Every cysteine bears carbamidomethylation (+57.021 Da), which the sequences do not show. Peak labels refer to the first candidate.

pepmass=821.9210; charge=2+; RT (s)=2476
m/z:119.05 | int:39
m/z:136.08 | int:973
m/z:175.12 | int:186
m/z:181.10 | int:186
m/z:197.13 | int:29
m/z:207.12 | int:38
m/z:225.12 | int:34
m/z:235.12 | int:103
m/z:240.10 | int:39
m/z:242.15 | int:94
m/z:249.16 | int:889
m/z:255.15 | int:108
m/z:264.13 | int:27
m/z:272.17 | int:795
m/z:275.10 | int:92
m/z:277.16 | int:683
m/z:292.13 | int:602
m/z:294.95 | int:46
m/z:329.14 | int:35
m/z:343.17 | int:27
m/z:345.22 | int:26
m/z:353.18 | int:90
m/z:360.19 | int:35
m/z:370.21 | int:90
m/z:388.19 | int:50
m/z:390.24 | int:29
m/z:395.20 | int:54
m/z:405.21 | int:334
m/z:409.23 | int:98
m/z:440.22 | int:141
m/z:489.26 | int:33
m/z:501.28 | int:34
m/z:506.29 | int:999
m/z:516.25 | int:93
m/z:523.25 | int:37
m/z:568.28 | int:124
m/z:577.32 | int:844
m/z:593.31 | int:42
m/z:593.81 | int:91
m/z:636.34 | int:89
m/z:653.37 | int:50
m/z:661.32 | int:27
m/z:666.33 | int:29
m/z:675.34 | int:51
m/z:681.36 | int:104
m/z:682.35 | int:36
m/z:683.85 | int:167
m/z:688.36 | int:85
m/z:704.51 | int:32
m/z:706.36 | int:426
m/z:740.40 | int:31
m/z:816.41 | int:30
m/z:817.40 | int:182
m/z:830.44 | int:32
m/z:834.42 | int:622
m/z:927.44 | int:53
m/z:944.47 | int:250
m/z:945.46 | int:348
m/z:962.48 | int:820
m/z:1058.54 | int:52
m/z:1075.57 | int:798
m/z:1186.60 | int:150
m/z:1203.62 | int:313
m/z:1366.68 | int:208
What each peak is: y(1) = 175.12; y(2) = 272.17; y(3) = 409.23; y(4) = 506.29; y(5) = 577.32; y(6) = 706.36; y(7) = 834.42; y(8) = 962.48; y(9) = 1075.57; y(10) = 1203.62; y(11) = 1366.68; y(11)++ = 683.85; y(12)++ = 740.40; b(2) = 277.16; b(3) = 440.22; b(4) = 568.28; b(5) = 681.36; y(2)-NH3 = 255.15; y(4)-NH3 = 489.26; y(6)-H2O = 688.36; y(7)-H2O = 816.41; y(7)-NH3 = 817.40; y(8)-H2O = 944.47; y(8)-NH3 = 945.46; y(9)-NH3 = 1058.54; y(10)-NH3 = 1186.60; y(10)-H2O++ = 593.31; y(11)-NH3++ = 675.34; a(2) = 249.16; a(5) = 653.37; internal-PH-CO = 207.12; internal-PH = 235.12; internal-QL = 242.15; internal-YQ-CO = 264.13; internal-YQ = 292.13; internal-QEA = 329.14; internal-QLQ = 370.21; internal-LYQ = 405.21; imm Y = 136.08
Top hit: YLYQLQQEAPHPR
Chance of being right: 99%
Theoretical neutral mass: 1641.8263 Da | Precursor error: +0.7 ppm | Explained intensity: 90% | Backbone bonds with an ion: 12 of 12 | Protein match: N-chimaerin (CHN1, P15882) | Residues: 19-31 | Observed mass: 1641.827 Da

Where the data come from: Sample source (organism): Homo sapiens. MS2 fragmentation method: HCD.